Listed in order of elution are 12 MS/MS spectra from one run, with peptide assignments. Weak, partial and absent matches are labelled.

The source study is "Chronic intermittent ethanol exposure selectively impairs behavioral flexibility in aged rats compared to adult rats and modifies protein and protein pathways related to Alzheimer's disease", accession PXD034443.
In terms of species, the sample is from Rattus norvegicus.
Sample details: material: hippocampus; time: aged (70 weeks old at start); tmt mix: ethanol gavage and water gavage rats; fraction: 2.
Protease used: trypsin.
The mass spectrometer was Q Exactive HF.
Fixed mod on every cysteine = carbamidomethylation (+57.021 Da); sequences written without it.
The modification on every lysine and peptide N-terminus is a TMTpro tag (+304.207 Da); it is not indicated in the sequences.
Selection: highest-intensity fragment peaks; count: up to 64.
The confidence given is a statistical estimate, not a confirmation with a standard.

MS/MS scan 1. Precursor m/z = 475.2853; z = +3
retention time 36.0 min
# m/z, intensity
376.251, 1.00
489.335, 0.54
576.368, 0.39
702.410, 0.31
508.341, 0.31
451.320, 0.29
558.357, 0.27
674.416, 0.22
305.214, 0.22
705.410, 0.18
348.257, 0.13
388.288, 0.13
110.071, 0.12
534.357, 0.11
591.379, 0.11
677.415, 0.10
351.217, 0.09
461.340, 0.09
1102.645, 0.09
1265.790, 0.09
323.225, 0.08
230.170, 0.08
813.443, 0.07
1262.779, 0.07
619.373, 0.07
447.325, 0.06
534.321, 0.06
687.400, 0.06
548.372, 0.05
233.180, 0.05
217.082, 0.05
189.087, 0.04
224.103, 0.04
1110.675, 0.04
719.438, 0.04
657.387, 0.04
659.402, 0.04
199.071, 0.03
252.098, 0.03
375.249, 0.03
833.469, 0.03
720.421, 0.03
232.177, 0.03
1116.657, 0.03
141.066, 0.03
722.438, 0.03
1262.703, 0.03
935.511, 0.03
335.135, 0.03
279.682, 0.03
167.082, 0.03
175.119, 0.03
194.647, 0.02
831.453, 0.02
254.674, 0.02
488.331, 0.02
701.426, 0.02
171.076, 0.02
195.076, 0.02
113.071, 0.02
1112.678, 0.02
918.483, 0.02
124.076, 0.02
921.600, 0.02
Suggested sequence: AISEQT[Dehydrated]GK
Est. probability: 90%
Modified residues: dehydration on T6 | Formula: C50[13C]14H108N12[15N]4O19 | Monoisotopic mass: 1422.8328 Da | Share of listed intensity explained: 70% | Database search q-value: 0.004 | Protein's organism: Rattus norvegicus | Precursor neutral mass: 1422.834 Da | Residues whose order the peaks leave open: none
Matched peaks: 113.071: int T[Dehydrated]G-28; 141.066: int T[Dehydrated]G; 189.087: int SE-28; 199.071: int SE-18; 217.082: int SE; 254.674: y2^2+; 305.214: cleaved tag; 348.257: a1; 351.217: y4-18^2+; 376.251: b1; 451.320: y1; 461.340: a2; 489.335: b2; 508.341: y2; 548.372: a3; 558.357: b3-18; 576.368: b3; 591.379: y3; 677.415: a4; 687.400: b4-18; 701.426: y4-18; 702.410: y4-17; 705.410: b4; 719.438: y4; 831.453: y5-17; 833.469: b5; 918.483: y6-17; 935.511: y6

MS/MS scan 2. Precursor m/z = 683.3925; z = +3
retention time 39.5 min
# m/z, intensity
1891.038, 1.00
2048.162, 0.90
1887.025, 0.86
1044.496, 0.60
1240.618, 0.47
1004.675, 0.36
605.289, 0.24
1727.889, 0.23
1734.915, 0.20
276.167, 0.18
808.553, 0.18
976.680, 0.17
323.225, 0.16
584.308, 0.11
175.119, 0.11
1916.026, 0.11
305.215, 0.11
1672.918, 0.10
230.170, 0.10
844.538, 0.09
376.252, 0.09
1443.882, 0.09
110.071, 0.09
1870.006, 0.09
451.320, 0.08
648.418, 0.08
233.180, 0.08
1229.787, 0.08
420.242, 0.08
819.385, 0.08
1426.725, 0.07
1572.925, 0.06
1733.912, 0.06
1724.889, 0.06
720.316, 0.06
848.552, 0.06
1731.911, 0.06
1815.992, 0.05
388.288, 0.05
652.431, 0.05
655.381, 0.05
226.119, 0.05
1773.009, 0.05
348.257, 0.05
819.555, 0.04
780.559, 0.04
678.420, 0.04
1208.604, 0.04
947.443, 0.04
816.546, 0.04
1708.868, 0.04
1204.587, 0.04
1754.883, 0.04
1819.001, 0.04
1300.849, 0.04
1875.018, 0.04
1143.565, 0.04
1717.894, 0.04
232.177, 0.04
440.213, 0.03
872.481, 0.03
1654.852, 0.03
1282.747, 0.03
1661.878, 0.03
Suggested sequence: AKPVPQVDEAETR
Est. probability: 99%
Modified residues: only the fixed ones | Formula: C77[13C]14H152N20[15N]4O28 | Monoisotopic mass: 2047.1559 Da | Share of listed intensity explained: 48% | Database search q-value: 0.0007 | Protein's organism: Rattus norvegicus | Precursor neutral mass: 2047.156 Da | Residues whose order the peaks leave open: A10-E11
Matched peaks: 175.119: y1; 276.167: y2; 305.215: cleaved tag; 348.257: a1; 376.252: b1; 440.213: int PQVD; 605.289: y5; 720.316: y6; 780.559: a2; 808.553: b2; 819.385: y7; 947.443: y8; 976.680: a4; 1004.675: b4; 1044.496: y9; 1143.565: y10; 1229.787: b6; 1240.618: y11; 1443.882: b8; 1572.925: b9; 1672.918: y12; 1773.009: b11; 2048.162: parent

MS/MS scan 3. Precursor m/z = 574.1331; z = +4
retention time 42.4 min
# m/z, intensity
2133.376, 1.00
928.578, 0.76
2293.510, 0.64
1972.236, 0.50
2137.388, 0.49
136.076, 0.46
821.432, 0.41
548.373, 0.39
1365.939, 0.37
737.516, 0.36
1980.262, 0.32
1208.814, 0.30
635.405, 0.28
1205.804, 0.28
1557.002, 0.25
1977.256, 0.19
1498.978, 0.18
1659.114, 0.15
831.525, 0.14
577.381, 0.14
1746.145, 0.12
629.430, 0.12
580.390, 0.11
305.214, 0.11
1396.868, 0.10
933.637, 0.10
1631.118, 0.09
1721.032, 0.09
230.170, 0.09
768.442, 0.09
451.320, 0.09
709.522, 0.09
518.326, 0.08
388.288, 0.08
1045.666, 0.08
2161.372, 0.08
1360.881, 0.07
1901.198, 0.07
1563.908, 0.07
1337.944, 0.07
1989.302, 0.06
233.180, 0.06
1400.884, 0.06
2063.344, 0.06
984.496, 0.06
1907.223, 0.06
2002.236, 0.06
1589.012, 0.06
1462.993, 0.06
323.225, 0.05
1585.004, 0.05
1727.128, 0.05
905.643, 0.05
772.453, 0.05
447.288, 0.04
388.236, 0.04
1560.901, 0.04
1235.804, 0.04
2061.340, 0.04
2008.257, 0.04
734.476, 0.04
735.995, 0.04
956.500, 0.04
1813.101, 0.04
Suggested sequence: KPVKPPVSPK
Est. probability: 99%
Modified residues: only the fixed ones | Formula: C83[13C]28H189N17[15N]8O24 | Monoisotopic mass: 2292.5039 Da | Share of listed intensity explained: 41% | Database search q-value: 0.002 | Protein's organism: Rattus norvegicus | Precursor neutral mass: 2292.503 Da | Residues whose order the peaks leave open: P2-V3
Matched peaks: 305.214: cleaved tag; 451.320: y1; 548.373: y2; 629.430: int PVK; 635.405: y3; 709.522: a1; 734.476: y4; 737.516: b1; 831.525: y5; 905.643: a3; 928.578: y6; 933.637: b3; 1337.944: a4; 1360.881: y7; 1365.939: b4; 1462.993: b5; 1557.002: y9; 1631.118: a7; 1659.114: b7; 1746.145: b8; 2293.510: parent

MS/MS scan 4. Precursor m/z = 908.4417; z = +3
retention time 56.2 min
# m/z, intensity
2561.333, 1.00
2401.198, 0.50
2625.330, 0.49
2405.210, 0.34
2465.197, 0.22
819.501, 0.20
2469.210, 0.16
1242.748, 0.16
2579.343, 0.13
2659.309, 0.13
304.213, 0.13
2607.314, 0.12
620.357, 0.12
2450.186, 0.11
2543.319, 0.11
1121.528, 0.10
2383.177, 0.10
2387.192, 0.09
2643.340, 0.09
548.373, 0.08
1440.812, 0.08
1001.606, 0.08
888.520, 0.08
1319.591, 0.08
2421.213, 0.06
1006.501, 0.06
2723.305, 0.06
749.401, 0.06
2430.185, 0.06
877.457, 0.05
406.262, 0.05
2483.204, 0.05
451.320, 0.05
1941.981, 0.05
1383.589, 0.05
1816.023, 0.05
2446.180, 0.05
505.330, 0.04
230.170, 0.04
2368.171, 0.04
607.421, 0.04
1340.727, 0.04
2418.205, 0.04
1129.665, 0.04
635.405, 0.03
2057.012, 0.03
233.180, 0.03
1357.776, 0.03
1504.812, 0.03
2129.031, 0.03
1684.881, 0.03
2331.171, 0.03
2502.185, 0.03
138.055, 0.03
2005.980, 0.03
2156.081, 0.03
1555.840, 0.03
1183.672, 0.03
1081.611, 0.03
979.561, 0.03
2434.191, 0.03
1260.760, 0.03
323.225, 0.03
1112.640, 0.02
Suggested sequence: TVDEQEDM[Oxidation]DLQIS[Phospho]PDRK
Est. probability: 99%
Modified residues: oxidation on M8 and phosphorylation on S13 | Formula: C98[13C]14H186N25[15N]4O44PS | Monoisotopic mass: 2722.3018 Da | Share of listed intensity explained: 25% | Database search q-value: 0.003 | Precursor neutral mass: 2722.303 Da | Residues whose order the peaks leave open: M8-D9, L10-S13, P14-D15
Matched peaks: 304.213: y2^2+; 406.262: b1; 451.320: y1; 505.330: b2; 607.421: y2; 620.357: b3; 749.401: b4; 819.501: y4; 877.457: b5; 888.520: y5-98; 1001.606: y6-98; 1006.501: b6; 1121.528: b7; 1129.665: y7-98; 1242.748: y8-98; 1319.591: b9-64; 1340.727: y8; 1357.776: y9-98; 1383.589: b9; 1504.812: y10-98; 2005.980: y14-98; 2723.305: parent

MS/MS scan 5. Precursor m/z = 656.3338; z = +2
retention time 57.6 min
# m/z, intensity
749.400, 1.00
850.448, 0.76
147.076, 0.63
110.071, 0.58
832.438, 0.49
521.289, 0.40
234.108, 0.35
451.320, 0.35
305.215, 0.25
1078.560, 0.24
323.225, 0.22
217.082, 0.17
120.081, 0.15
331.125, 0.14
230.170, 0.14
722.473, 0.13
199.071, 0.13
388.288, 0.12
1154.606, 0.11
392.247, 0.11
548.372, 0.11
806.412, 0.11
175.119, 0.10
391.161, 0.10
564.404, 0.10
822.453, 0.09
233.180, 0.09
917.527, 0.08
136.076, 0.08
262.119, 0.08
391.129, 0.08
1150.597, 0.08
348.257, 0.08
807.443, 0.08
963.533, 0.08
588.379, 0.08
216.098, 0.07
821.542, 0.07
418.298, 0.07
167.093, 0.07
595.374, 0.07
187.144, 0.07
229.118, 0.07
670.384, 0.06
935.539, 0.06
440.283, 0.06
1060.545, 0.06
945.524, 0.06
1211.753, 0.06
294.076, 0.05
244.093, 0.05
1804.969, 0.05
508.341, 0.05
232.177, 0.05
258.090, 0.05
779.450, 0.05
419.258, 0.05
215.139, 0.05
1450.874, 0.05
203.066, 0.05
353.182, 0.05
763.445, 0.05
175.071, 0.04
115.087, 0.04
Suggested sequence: SELDTIDSQ
Est. probability: 99%
Modified residues: only the fixed ones | Formula: C48[13C]7H91N11[15N]2O23 | Monoisotopic mass: 1310.6526 Da | Share of listed intensity explained: 55% | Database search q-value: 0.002 | Precursor neutral mass: 1310.653 Da | Residues whose order the peaks leave open: L3-D4
Matched peaks: 147.076: y1; 175.071: int DS-28; 187.144: int TI-28; 203.066: int DS; 215.139: int TI; 216.098: y2-18; 217.082: y2-17; 229.118: int LD; 234.108: y2; 305.215: cleaved tag; 331.125: y3-18; 392.247: b1; 521.289: b2; 749.400: b4; 822.453: a5; 832.438: b5-18; 850.448: b5; 935.539: a6; 945.524: b6-18; 963.533: b6; 1060.545: b7-18; 1078.560: b7

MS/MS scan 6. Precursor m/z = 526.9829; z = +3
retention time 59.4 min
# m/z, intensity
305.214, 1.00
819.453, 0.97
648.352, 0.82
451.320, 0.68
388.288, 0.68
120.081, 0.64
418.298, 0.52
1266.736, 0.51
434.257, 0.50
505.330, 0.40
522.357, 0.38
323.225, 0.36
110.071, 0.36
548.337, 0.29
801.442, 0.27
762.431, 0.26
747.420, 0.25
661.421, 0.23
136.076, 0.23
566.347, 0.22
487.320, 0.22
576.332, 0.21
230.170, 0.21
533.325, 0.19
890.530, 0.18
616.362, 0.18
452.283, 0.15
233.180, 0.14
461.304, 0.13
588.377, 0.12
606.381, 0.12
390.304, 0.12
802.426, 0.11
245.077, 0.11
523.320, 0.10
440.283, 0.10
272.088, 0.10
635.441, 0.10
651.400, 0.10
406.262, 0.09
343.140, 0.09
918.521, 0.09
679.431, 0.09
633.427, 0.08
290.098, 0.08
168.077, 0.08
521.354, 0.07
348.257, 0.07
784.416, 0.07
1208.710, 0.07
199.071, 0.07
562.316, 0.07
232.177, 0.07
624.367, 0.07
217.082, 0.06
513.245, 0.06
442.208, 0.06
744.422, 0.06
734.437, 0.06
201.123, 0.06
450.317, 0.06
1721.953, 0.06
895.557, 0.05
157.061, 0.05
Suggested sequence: not identified
Precursor neutral mass: 1577.927 Da

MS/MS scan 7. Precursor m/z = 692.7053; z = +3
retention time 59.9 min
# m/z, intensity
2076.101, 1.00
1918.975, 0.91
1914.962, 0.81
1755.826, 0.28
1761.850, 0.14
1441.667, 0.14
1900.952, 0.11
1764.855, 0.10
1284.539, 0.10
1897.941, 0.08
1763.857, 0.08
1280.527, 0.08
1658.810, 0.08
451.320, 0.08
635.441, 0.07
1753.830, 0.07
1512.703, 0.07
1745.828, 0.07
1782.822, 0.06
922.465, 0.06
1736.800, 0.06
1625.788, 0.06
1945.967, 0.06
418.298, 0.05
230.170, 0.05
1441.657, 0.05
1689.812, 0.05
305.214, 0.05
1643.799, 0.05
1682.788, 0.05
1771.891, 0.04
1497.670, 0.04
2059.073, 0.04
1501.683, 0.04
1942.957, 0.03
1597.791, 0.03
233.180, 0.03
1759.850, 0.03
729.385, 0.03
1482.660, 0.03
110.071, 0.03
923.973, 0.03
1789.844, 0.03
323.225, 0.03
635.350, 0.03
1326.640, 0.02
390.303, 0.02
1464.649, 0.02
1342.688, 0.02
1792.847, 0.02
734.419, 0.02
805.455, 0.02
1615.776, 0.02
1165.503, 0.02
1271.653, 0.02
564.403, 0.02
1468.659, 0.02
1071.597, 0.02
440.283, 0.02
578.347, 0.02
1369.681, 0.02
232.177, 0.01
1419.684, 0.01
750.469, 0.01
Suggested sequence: LGCVAAQNGEDAIK with a sodium ion in place of a proton (+21.982 Da) (unlocalised)
Est. probability: 40%
Precursor neutral mass: 2075.094 Da
Matched peaks: 305.214: cleaved tag; 390.303: a1; 418.298: b1; 451.320: y1; 564.403: y2; 635.350: b3; 635.441: y3; 734.419: b4; 750.469: y4; 805.455: b5; 1271.653: y9; 1326.640: b10; 1342.688: y10; 1441.667: b11; 1512.703: b12; 1597.791: a13; 1625.788: b13; 1658.810: y13; 2076.101: parent

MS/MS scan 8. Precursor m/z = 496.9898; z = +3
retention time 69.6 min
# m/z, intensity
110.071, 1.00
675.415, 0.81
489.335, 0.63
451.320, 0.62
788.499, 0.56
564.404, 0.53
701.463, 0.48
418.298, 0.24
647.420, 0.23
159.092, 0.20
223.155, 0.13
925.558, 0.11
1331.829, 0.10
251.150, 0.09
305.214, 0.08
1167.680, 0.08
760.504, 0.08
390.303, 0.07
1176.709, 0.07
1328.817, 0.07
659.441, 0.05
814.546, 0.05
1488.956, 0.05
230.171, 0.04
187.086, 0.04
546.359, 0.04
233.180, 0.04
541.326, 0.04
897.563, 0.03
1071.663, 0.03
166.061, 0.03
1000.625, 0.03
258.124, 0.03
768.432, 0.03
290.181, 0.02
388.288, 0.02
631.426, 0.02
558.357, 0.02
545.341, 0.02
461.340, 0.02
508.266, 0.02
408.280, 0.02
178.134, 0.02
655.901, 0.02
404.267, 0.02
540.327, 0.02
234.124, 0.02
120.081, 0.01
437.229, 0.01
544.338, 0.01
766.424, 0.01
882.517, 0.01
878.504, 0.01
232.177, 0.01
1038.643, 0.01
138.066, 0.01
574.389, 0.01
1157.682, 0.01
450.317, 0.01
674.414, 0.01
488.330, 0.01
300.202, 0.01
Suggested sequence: IAWIHIK
Est. probability: 99%
Modified residues: only the fixed ones | Formula: C60[13C]14H119N13[15N]4O14 | Monoisotopic mass: 1487.9474 Da | Share of listed intensity explained: 86% | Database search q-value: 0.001 | Precursor neutral mass: 1487.948 Da | Residues whose order the peaks leave open: none
Matched peaks: 110.071: imm. H; 159.092: imm. W; 223.155: int IH-28; 251.150: int IH; 258.124: int AW; 305.214: cleaved tag; 390.303: a1; 418.298: b1; 437.229: int WIH; 451.320: y1; 461.340: a2; 489.335: b2; 508.266: int AWIH; 564.404: y2; 647.420: a3; 675.415: b3; 701.463: y3; 760.504: a4; 788.499: b4; 814.546: y4; 897.563: a5; 925.558: b5; 1000.625: y5; 1038.643: b6; 1071.663: y6; 1488.956: parent

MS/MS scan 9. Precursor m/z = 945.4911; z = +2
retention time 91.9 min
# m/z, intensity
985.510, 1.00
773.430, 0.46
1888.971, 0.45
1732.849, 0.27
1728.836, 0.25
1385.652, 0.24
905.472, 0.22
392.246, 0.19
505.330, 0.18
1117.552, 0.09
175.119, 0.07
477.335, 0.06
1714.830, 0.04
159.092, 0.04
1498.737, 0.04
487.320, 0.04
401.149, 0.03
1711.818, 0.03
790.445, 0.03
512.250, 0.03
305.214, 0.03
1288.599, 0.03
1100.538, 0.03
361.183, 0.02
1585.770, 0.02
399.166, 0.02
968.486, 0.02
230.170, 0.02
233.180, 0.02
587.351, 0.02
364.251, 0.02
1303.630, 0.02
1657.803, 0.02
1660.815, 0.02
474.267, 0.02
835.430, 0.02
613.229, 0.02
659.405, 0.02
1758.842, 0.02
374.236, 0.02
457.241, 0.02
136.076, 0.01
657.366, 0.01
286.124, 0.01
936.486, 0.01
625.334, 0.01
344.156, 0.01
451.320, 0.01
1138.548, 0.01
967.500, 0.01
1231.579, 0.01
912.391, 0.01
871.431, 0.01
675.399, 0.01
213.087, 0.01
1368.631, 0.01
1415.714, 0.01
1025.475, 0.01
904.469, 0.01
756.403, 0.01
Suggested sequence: SLPGMDPDWLIGER
Est. probability: 99%
Modified residues: only the fixed ones | Formula: C78[13C]7H133N19[15N]2O25S | Monoisotopic mass: 1888.9678 Da | Share of listed intensity explained: 70% | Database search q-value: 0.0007 | Protein's organism: Rattus norvegicus | Precursor neutral mass: 1888.968 Da | Residues whose order the peaks leave open: P7-D8, G12-E13
Matched peaks: 159.092: imm. W; 175.119: y1; 213.087: int DP; 286.124: int PGM; 305.214: cleaved tag; 344.156: y3-17; 361.183: y3; 364.251: a1; 392.246: b1; 399.166: int PDW; 401.149: int PGMD; 457.241: y4-17; 474.267: y4; 477.335: a2; 487.320: b2-18; 505.330: b2; 512.250: int PDWL; 587.351: y5; 613.229: int PGMDPD; 625.334: int PDWLI; 659.405: b4; 756.403: y6-17; 773.430: y6; 790.445: b5; 871.431: y7-17; 905.472: b6; 936.486: parent-18^2+; 967.500: y8-18; 968.486: y8-17; 985.510: y8; 1100.538: y9; 1117.552: b8; 1231.579: y10; 1288.599: y11; 1303.630: b9; 1368.631: y12-17; 1385.652: y12; 1498.737: y13

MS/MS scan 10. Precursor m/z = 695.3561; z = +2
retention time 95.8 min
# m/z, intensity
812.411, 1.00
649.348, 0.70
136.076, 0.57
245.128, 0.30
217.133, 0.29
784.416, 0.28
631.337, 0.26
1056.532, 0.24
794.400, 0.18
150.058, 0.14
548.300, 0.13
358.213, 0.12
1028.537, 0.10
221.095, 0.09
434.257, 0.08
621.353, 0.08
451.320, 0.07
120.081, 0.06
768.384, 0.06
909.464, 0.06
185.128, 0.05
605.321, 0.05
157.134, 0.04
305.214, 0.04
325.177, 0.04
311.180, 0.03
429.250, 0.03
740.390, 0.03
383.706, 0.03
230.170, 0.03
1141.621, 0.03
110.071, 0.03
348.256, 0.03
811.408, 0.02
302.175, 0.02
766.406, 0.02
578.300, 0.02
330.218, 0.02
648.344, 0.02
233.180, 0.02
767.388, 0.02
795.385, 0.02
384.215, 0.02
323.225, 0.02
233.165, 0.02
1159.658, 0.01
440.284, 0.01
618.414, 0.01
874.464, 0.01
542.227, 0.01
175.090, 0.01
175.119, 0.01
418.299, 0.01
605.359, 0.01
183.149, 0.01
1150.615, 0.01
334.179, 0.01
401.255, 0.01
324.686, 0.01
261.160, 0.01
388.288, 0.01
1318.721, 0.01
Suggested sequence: ENTYPFLAM
Est. probability: 99%
Modified residues: only the fixed ones | Formula: C58[13C]7H97N11[15N]2O18S | Monoisotopic mass: 1388.6971 Da | Share of listed intensity explained: 86% | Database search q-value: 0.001 | Precursor neutral mass: 1388.698 Da | Residues whose order the peaks leave open: none
Matched peaks: 120.081: imm. F; 136.076: imm. Y; 150.058: y1; 157.134: int LA-28; 185.128: int LA; 217.133: int PF-28; 221.095: y2; 233.165: int FL-28; 245.128: int PF; 261.160: int FL; 305.214: cleaved tag; 334.179: y3; 358.213: int PFL; 429.250: int PFLA; 434.257: b1; 548.300: b2; 578.300: y5; 621.353: a3; 631.337: b3-18; 649.348: b3; 784.416: a4; 794.400: b4-18; 795.385: b4-17; 812.411: b4; 909.464: b5; 1028.537: a6; 1056.532: b6

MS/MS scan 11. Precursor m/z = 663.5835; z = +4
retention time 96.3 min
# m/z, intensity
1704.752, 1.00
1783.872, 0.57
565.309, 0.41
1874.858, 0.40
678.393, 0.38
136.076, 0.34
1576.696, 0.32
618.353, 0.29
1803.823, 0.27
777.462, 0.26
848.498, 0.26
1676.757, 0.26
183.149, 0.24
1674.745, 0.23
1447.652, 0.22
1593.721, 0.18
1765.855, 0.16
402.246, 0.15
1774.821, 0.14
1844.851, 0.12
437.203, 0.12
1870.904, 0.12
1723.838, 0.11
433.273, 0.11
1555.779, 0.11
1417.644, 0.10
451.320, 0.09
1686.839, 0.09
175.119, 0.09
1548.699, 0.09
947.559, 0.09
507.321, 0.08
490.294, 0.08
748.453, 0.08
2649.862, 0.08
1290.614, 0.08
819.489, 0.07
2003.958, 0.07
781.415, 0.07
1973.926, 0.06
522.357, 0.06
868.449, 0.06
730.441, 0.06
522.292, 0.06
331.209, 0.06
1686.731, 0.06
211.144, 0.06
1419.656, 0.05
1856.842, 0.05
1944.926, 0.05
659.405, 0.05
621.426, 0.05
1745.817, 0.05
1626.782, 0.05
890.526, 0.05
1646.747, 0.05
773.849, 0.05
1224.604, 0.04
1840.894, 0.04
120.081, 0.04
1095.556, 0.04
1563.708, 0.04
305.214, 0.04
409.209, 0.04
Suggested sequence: QGQYSPMAIEEQVAVIYAGVR, carrying a calcium ion in place of two protons (+37.947 Da) at an undetermined site
Est. probability: 90%
Precursor neutral mass: 2650.305 Da
Matched peaks: 136.076: imm. Y; 175.119: y1; 305.214: cleaved tag; 331.209: y3; 402.246: y4; 433.273: b1; 490.294: b2; 565.309: y5; 618.353: b3; 678.393: y6; 777.462: y7; 781.415: b4; 848.498: y8; 868.449: b5; 947.559: y9; 1224.604: y11-18; 1548.699: a11; 1555.779: y14; 1576.696: b11; 1676.757: a12; 1686.731: b12-18; 1704.752: b12; 1765.855: y16-18; 1783.872: y16; 1803.823: b13; 1856.842: b14-18; 1870.904: y17; 1874.858: b14; 1973.926: b15

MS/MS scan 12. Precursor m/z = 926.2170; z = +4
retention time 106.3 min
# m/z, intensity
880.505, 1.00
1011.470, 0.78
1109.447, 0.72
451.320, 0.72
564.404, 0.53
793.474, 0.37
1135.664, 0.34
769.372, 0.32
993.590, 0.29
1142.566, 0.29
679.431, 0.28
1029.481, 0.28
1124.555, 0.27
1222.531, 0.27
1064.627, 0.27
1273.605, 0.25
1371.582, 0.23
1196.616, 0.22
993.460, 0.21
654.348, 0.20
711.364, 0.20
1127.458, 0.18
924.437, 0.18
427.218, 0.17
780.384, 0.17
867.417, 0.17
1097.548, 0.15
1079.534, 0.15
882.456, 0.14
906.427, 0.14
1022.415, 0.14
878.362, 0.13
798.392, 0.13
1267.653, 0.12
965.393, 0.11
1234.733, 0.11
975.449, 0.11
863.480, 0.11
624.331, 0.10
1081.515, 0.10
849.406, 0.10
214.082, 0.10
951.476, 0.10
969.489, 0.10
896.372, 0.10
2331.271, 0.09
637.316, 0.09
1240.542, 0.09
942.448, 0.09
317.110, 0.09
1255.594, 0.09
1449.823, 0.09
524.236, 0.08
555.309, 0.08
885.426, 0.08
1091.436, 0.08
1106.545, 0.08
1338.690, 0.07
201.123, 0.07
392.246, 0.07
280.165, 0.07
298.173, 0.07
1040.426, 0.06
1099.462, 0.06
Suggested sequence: SYS[Phospho]SSSGSLMPSLENLDLSQVAAISNDLK
Est. probability: 85%
Could also be: SYSS[Phospho]SSGSLMPSLENLDLSQVAAISNDLK 10%
The peaks do not settle the modification site.
Modified residues: phosphorylation on S3 | Formula: C143[13C]14H260N35[15N]4O58PS | Monoisotopic mass: 3700.8404 Da | Share of listed intensity explained: 67% | Protein's organism: Rattus norvegicus | Precursor neutral mass: 3700.839 Da | Residues whose order the peaks leave open: S3-S5, S6-G7, P11-L18, S19-Q20
Matched peaks (best match): 201.123: int SL; 280.165: int PSL-18; 298.173: int PSL; 317.110: int SND; 392.246: b1; 427.218: int PSLE; 451.320: y1; 555.309: b2; 564.404: y2; 624.331: b3-98; 654.348: int PSLENL; 679.431: y3; 711.364: b4-98; 793.474: y4; 798.392: b5-98; 863.480: y5-17; 878.362: b5-18; 880.505: y5; 885.426: b6-98; 896.372: b5; 942.448: b7-98; 965.393: b6-18; 993.590: y6; 1022.415: b7-18; 1029.481: b8-98; 1040.426: b7; 1064.627: y7; 1099.462: a8; 1109.447: b8-18; 1127.458: b8; 1135.664: y8; 1142.566: b9-98; 1222.531: b9-18; 1234.733: y9; 1240.542: b9; 1273.605: b10-98; 1371.582: b10; 1449.823: y11; 2331.271: y19